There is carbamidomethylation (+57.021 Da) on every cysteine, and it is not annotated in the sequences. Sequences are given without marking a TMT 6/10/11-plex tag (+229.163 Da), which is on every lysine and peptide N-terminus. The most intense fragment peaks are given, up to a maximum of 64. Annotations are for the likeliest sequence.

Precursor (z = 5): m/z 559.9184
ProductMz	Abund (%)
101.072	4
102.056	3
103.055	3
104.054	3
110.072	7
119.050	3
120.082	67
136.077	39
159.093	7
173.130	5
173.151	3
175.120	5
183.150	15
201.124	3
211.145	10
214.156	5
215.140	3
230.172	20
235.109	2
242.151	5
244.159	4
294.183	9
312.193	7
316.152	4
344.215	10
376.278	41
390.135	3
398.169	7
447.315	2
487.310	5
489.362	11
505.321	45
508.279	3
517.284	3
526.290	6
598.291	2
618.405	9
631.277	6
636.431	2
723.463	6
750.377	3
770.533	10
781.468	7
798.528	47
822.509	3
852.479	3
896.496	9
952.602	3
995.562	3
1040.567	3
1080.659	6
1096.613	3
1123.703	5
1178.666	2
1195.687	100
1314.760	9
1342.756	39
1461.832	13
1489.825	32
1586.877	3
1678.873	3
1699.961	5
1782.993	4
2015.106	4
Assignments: 376.278 [y1] | 505.321 [y2] | 618.405 [y3] | 781.468 [y4] | 896.496 [y5] | 995.562 [y6] | 1096.613 [y7] | 344.215 [b1] | 798.528 [b3] | 952.602 [b5] | 1080.659 [b6] | 1195.687 [b7] | 1342.756 [b8] | 1489.825 [b9] | 1586.877 [b10] | 1699.961 [b11] | 2015.106 [b14] | 487.310 [y2-H2O] | 244.159 [y2-H2O++] | 1178.666 [b7-NH3] | 1782.993 [b12-H2O] | 770.533 [a3] | 1314.760 [a8] | 1461.832 [a9] | 173.130 [int. TV-CO] | 183.150 [int. PL-CO] | 201.124 [int. TV] | 211.145 [int. PL] | 215.140 [int. LT] | 294.183 [int. PLT-H2O] | 312.193 [int. PLT] | 316.152 [int. TVD] | 398.169 [int. PGQD] | 526.290 [int. PLTVD] | 852.479 [int. PKPGQD] | 101.072 [Imm-Q] | 102.056 [Imm-E] | 120.082 [Imm-F] | 136.077 [Imm-Y] | 230.172 [whole tag]
Top candidate: NPKPGQDFFPLTVDYIEK, probability 99%
Calculated monoisotopic mass: 2794.5514 Da
Precursor mass error: +1.5 ppm
Intensity explained: 86%
Bonds covered: 15 of 17
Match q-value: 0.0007
Protein's organism: Cupriavidus necator
Measured neutral mass: 2794.556 Da

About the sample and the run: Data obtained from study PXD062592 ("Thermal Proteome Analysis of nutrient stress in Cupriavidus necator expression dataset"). Sample origin: Cupriavidus necator H16. Peptides were produced with trypsin as the protease. Spectra from Q Exactive. The software merged each recognised isotope cluster into one peak at charge 1.